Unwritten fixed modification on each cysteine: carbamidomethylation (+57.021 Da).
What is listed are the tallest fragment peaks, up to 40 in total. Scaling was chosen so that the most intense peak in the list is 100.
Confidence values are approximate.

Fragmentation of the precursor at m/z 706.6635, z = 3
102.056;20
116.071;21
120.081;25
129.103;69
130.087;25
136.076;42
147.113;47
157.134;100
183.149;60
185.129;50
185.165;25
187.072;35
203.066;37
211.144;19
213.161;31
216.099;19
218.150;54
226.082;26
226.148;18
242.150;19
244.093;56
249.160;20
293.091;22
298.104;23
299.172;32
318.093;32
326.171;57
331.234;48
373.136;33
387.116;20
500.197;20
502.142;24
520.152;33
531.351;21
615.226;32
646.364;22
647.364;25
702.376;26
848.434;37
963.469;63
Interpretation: AINEEGESDPLDSDDSIIAK [90%]
Chemical formula: C87H140N22O39
Explained intensity: 50%
Cleavages seen: 8 of 19
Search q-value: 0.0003
Source protein: Bent, isoform F (bt, D1YSG0)
Residues: 3076-3095
Protein's organism: Drosophila melanogaster
Measured neutral mass: 2116.969 Da
Order not fixed by the main ion series: A1-I2, E4-L11, S13-D15, S16-I17
Labelled peaks: 102.056 [immonium E], 129.103 [y1-18], 130.087 [y1-17], 147.113 [y1], 157.134 [a2], 185.129 [b2], 218.150 [y2], 299.172 [b3], 318.093 [int(DSD)], 326.171 [int(DPL)], 331.234 [y3], 373.136 [int(NEE)], 531.351 [y5], 848.434 [y8], 963.469 [y9]

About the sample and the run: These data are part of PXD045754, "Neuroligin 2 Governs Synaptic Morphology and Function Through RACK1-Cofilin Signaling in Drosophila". Source species: Drosophila melanogaster. Recorded for this sample: extract: affinity pull-down. Digestion enzyme: trypsin. Recorded with HCD fragmentation (instrument: Q Exactive).